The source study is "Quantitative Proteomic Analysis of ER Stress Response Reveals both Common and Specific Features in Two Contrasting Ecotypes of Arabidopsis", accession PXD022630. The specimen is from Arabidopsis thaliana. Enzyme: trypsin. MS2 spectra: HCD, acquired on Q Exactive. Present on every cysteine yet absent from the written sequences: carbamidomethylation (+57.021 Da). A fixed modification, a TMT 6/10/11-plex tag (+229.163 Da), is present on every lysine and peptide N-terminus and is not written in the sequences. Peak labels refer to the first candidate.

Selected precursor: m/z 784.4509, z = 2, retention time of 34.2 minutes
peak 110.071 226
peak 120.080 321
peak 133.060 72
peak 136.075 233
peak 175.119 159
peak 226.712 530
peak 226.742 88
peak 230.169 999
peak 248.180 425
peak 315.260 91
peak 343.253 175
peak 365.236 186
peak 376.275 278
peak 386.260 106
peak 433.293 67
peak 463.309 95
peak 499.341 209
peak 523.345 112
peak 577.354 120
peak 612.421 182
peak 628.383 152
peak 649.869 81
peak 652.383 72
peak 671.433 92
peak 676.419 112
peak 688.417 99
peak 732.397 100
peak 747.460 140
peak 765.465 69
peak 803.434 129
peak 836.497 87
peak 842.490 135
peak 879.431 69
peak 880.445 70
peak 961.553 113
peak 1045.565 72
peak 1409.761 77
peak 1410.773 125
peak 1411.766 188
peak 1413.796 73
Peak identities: 376.275 [y1], 523.345 [y2], 652.383 [y3], 765.465 [y4], 836.497 [y5], 732.397 [b5], 803.434 [b6], 1045.565 [b8], 747.460 [y4-H2O], 120.080 [imm. F], 230.169 [whole tag]
Suggested sequence: SGVMQALEFK
ID confidence: high, 90%
PTMs: only the fixed ones | Molecular formula: C65[13C]8H120N14[15N]2O19S | Theoretical neutral mass: 1566.8845 Da | Error: +1.7 ppm | Share of listed intensity explained: 35% | Bonds covered: 5 of 9 | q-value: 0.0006 | Stretches of unproven order: S1-Q5